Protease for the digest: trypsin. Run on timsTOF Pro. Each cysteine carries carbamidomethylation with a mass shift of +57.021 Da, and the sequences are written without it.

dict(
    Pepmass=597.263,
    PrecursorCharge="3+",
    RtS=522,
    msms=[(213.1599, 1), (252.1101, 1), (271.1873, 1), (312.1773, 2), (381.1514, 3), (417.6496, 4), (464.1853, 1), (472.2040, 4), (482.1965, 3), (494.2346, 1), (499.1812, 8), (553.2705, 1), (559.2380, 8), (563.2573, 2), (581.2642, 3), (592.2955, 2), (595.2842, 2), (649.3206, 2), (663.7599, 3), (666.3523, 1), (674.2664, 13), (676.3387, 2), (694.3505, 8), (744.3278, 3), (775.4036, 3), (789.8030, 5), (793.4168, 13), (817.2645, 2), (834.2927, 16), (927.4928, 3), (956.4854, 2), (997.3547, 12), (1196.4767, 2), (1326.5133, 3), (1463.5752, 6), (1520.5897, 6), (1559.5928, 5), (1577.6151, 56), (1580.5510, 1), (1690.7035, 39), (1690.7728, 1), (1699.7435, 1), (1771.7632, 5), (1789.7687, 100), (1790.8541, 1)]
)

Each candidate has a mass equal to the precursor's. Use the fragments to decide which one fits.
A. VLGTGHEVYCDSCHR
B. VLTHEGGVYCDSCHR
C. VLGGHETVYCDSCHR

C, that is, VLGGHETVYCDSCHR.

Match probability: 99%
Assigned peaks: b(2) at 213.1599 | internal GGH at 252.1101 | y(2) at 312.1773 | internal GGHE at 381.1514 | y(6)++ at 417.6496 | y(3) at 472.2040 | y(7)++ at 499.1812 | y(4) at 559.2380 | y(10)++ at 663.7599 | a(7) at 666.3523 | y(5) at 674.2664 | b(7)-H2O at 676.3387 | b(7) at 694.3505 | b(8)-H2O at 775.4036 | b(8) at 793.4168 | y(6)-NH3 at 817.2645 | y(6) at 834.2927 | b(9) at 956.4854 | y(7) at 997.3547 | y(10) at 1326.5133 | y(11) at 1463.5752 | y(12) at 1520.5897 | y(13)-H2O at 1559.5928 | y(13) at 1577.6151 | y(14) at 1690.7035 | prec at 1789.7687